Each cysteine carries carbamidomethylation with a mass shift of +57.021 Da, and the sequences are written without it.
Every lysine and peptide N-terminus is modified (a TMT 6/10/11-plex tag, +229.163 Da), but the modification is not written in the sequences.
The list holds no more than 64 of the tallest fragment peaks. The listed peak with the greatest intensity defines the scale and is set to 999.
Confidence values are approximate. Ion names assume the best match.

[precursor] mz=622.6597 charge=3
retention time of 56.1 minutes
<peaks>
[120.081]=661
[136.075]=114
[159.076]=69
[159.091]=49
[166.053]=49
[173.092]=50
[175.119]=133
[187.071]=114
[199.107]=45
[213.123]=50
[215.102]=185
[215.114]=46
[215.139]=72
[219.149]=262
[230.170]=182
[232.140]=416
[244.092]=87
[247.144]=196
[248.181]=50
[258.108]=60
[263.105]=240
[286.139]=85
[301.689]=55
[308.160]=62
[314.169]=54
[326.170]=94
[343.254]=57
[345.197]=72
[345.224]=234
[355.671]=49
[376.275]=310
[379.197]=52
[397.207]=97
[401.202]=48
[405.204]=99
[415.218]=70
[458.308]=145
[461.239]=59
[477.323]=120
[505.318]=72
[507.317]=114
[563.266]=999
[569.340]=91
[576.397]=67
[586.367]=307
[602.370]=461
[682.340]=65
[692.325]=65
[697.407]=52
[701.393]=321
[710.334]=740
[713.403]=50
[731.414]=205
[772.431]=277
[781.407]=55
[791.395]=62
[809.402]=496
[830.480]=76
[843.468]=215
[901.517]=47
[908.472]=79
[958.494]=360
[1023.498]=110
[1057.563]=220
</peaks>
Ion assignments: y1 +R 175.119 | y2 +G 232.140 | y3 +L 345.224 | y4 +I 458.308 | y5 +Q 586.367 | y6 +D 701.393 | y7 +A 772.431 | y8 +A 843.468 | y9 +D 958.494 | y10 +V 1057.563 | b1 +D 345.197 | b2 +W(+31.99) 563.266 | b3 +F 710.334 | b4 +V 809.402 | b5 +V 908.472 | b6 +D 1023.498 | y2-NH3 215.114 | y5-NH3 569.340 | b3-H2O 692.325 | b4-H2O 791.395 | a3 682.340 | a4 781.407 | int(DA-CO) 159.076 | int(DA) 187.071 | int(VD) 215.102 | int(FV-CO) 219.149 | int(DQ) 244.092 | int(FV) 247.144 | int(DAA) 258.108 | int(VDA) 286.139 | int(VVD) 314.169 | int(FVVD) 461.239 | Imm-F 120.081 | Imm-W 159.091 | whole tag 230.170
Likeliest peptide: DW(+31.99)FVVDAADQILGR 90%
Theoretical neutral mass: 1864.9522 Da | Precursor error: +2.7 ppm | Protein: Large ribosomal subunit protein uL13 (rplM, A0A6P1ZMX9) | Neutral mass: 1864.957 Da | Stretches of unproven order: none

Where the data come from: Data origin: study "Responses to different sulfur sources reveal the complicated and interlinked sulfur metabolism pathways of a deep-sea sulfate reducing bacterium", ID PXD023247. Organism(s): Oceanidesulfovibrio marinus. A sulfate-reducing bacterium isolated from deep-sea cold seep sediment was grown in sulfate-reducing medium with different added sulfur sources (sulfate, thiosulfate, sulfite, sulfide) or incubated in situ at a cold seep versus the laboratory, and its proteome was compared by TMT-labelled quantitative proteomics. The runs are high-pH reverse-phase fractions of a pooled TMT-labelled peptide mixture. The sample: run type: fraction series; strain: CS1; material: cells. For digestion, trypsin was used. Spectra were acquired by HCD fragmentation; the instrument was Q Exactive Plus.